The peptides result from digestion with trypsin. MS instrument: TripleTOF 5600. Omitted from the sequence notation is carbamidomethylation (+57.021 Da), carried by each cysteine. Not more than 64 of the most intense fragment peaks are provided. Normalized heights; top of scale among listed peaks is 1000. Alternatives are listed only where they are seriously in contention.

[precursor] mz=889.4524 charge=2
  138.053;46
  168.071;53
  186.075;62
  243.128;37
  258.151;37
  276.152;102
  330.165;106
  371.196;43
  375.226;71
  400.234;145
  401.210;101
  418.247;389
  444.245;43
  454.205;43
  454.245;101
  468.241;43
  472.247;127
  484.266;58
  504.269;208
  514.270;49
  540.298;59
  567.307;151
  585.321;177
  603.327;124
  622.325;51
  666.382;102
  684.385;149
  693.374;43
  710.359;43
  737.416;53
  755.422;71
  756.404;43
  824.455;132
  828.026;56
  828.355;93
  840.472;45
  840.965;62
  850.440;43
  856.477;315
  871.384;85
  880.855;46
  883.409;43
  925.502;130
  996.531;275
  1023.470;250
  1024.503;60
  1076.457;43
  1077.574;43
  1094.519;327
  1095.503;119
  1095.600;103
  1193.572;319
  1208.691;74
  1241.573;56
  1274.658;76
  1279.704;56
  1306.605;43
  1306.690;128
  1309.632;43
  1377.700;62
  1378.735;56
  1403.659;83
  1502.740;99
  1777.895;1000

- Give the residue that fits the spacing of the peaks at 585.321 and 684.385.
  Gap of 99.064 observed, consistent with residue mass 99.068 for valine (V).

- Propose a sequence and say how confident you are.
  TVEAALVAS[Phospho]PGVVEVEK 99%

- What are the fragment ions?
  parent 1777.895, y10 1094.519, y11 1193.572, y8 856.477, y10-H3PO4 996.531, y9 1023.470, y4 504.269, b6 585.321, b6-H2O 567.307, b7 684.385, b9-H3PO4 824.455, y9-H3PO4 925.502, y12 1306.690, b5 472.247, y5 603.327, b3 330.165, y11-H3PO4 1095.600, y2 276.152, b7-H2O 666.382, b4 401.210, b15 1502.740, b14 1403.659, b13 1274.658, y12-H3PO4 1208.691, y3 375.226, b8 755.422, y13 1377.700, y13-H3PO4 1279.704, b8-H2O 737.416, parent-H3PO4^2 840.472, b12-H3PO4 1077.574, a5 444.245

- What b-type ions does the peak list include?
  b3, b4, b5, b6, b7, b8, b13, b14 and b15.